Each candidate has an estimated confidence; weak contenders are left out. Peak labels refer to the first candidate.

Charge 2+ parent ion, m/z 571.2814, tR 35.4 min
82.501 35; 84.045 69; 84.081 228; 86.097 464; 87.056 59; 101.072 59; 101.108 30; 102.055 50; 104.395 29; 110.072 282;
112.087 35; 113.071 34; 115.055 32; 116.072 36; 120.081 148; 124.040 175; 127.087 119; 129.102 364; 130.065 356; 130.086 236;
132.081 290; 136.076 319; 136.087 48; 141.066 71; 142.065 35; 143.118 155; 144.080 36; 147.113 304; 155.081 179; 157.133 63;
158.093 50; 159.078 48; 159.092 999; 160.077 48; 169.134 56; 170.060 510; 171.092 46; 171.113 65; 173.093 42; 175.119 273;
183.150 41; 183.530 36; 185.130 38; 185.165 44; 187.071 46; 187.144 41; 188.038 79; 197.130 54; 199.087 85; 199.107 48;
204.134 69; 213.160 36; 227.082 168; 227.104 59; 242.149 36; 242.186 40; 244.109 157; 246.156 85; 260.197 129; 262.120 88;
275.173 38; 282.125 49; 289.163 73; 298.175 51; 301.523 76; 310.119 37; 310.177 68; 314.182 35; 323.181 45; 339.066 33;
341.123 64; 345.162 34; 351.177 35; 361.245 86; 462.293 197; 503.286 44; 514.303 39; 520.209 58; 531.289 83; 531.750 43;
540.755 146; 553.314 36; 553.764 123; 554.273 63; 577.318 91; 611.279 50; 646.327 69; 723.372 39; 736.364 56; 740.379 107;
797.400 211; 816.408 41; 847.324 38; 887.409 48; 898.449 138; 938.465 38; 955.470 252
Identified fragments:
159.092: Imm-W
86.097: Imm-L/I
129.102: y1-H2O
136.076: Imm-Y
147.113: y1
955.470: y9
130.086: y1-NH3
84.081: Imm-K-NH3
797.400: y7
462.293: y4
244.109: b2
898.449: y8
260.197: y2
740.379: y6
577.318: y5
361.245: y3
289.163: y5^2+
242.186: y2-H2O
345.162: b3
101.108: Imm-K
Proposed sequence: WGTGYDTTLK
How sure: 0.99
Modifications: none
Formula: C52H76N12O17
Matched intensity: 42%
Cleavages seen: 9 of 9
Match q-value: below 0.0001
Residues whose order the peaks leave open: none

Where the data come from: Organism: Streptomyces peucetius subsp. caesius. The industrial Streptomyces peucetius strain G001 was engineered with aclarubicin and rhodomycin pathway genes and a dnrS deletion to produce N,N-dimethylated anthracyclines. Label-free quantitative proteomics of the engineered strain MAG304, grown in E1 medium and harvested after 2, 3 or 4 days, was used to check whether the P450 DoxA is abundant enough. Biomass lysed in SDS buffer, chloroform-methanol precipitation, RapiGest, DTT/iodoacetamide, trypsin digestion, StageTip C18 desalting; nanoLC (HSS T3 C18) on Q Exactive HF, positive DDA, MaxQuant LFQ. Protease used: trypsin. For these measurements the instrument was Q Exactive HF and fragmentation was done by HCD.